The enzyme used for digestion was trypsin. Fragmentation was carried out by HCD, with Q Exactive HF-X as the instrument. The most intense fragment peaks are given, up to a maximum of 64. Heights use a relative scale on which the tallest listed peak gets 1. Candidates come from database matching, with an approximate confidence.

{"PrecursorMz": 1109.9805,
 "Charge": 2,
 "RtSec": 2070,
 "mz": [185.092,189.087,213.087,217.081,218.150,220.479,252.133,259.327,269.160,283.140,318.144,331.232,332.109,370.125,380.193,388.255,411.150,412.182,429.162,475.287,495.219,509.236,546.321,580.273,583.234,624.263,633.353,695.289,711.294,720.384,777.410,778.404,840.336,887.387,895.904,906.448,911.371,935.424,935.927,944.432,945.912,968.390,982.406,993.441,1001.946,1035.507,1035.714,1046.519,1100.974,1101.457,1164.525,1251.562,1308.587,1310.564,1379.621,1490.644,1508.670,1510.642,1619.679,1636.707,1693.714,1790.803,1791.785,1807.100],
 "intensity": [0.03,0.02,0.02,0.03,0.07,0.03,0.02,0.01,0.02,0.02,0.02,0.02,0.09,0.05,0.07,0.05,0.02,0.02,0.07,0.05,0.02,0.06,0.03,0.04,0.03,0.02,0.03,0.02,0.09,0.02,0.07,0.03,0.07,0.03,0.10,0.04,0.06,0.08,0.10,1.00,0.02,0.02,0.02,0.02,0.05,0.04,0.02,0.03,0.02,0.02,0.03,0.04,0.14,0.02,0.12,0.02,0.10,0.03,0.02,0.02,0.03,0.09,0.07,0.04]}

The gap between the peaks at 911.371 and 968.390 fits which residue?
The distance between the peaks is 57.019, which fits the residue mass of glycine (G), 57.021.

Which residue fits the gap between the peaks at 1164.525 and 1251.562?
For a gap of 87.037, the match is serine (S), with residue mass 87.032.

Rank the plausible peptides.
SEDPPGQEAGSEEEGSSASGLAK
Probability: 0.99

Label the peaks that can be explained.
| m/z | ion |
|---|---|
| 218.150 | y_2+ |
| 331.232 | y_3+ |
| 388.255 | y_4+ |
| 475.287 | y_5+ |
| 546.321 | y_6+ |
| 633.353 | y_7+ |
| 720.384 | y_8+ |
| 777.410 | y_9+ |
| 906.448 | y_10+ |
| 1035.507 | y_11+ |
| 1164.525 | y_12+ |
| 1251.562 | y_13+ |
| 1308.587 | y_14+ |
| 1379.621 | y_15+ |
| 1508.670 | y_16+ |
| 1636.707 | y_17+ |
| 1790.803 | y_19+ |
| 895.904 | y_19++ |
| 944.432 | y_20++ |
| 1001.946 | y_21++ |
| 217.081 | b_2+ |
| 332.109 | b_3+ |
| 429.162 | b_4+ |
| 583.234 | b_6+ |
| 711.294 | b_7+ |
| 840.336 | b_8+ |
| 911.371 | b_9+ |
| 968.390 | b_10+ |
| 509.236 | y_11-H2O++ |
| 1490.644 | y_16-H2O+ |
| 1619.679 | y_17-NH3+ |
| 887.387 | y_19-NH3++ |
| 935.424 | y_20-H2O++ |
| 935.927 | y_20-NH3++ |
| 993.441 | y_21-NH3++ |
| 411.150 | b_4-H2O+ |
| 189.087 | a_2+ |
| 1100.974 | parent-H2O++ |
| 1101.457 | parent-NH3++ |
| 185.092 | int. DP-CO |
| 213.087 | int. DP |
| 252.133 | int. PPG |
| 283.140 | int. PGQ |
| 380.193 | int. PPGQ |
| 412.182 | int. PGQE |
| 580.273 | int. PPGQEA |